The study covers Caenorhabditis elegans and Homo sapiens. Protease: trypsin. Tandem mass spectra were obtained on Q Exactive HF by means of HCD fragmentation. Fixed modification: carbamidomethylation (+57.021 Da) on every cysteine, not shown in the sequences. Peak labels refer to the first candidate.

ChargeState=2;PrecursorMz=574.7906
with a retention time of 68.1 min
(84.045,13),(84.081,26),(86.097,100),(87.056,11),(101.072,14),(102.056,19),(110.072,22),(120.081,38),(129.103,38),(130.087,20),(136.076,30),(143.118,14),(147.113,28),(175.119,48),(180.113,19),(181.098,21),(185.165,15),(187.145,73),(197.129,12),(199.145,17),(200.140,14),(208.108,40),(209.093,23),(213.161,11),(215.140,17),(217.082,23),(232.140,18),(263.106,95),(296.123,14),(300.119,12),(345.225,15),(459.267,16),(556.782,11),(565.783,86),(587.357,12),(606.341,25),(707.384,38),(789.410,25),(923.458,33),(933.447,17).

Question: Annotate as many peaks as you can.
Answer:
84.045 → immonium E-H2O
86.097 → immonium L/I
87.056 → immonium N
101.072 → a1
102.056 → immonium E
120.081 → immonium F
175.119 → y1
208.108 → b2-H2O
209.093 → b2-NH3
217.082 → int(SE)
232.140 → y2
296.123 → b3-NH3
345.225 → y3
459.267 → y4
565.783 → prec-H2O^2
606.341 → y5
707.384 → y6
923.458 → y8

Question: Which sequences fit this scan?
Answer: QPSETFNLGR - 0.99